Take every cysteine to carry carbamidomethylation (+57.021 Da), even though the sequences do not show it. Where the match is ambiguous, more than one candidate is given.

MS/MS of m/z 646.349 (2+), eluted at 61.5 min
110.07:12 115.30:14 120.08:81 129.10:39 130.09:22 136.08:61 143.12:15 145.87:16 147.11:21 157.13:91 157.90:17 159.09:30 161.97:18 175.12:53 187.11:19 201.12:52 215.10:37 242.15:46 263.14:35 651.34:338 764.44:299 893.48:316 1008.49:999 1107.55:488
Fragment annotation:
- 175.12: y1
- 651.34: y5
- 764.44: y6
- 893.48: y7
- 1008.49: y8
- 1107.55: y9
- 157.13: a2
- 187.11: internal-VD-CO
- 215.10: internal-VD
- 120.08: imm. F
Proposed peptide: ALVDELTDLFR
Chance of being right: 99%
Mods: none | Theoretical neutral mass: 1290.6820 Da | Matched intensity: 87% | Bond coverage: 6 of 10

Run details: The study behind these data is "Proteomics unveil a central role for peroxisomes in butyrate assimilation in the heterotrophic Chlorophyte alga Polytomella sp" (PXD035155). Sample species: Polytomella sp. SAG 198.80. Sample details: strain: SAG 198.80; material: cells; medium: HBP medium with butyrate (1 gC/L); time: exponential growth phase. The peptides result from digestion with trypsin. Tandem mass spectra were obtained on Q Exactive HF.